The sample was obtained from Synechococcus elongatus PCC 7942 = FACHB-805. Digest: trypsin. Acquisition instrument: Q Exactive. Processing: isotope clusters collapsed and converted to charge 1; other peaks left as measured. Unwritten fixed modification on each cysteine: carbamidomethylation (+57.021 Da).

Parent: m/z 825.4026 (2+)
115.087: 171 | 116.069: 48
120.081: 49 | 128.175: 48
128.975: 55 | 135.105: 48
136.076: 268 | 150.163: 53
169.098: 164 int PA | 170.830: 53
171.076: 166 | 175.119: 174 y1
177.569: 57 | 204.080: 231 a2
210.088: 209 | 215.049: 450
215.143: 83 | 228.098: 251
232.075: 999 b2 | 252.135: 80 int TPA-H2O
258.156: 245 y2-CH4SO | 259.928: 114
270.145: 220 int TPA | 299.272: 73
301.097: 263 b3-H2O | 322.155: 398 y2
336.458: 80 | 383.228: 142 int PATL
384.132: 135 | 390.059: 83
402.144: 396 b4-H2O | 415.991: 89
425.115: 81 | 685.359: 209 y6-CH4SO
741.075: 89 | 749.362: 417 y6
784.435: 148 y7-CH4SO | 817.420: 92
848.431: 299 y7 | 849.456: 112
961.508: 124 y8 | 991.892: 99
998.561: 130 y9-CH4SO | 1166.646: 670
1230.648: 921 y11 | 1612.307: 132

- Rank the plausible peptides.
  ACSTPATLVALQDM(ox)R - 99%

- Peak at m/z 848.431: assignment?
  The ion y7 accounts for m/z 848.431: the last 7 residues (VALQDMR), charge 1+.

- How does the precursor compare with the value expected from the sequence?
  From the calculated m/z, 825.4029, an error of -0.4 ppm follows.

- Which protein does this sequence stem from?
  Phycobiliprotein ApcE (apcE, P28035, Synechococcus sp.), residues 195 to 209.

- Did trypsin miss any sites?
  Missed sites: 0.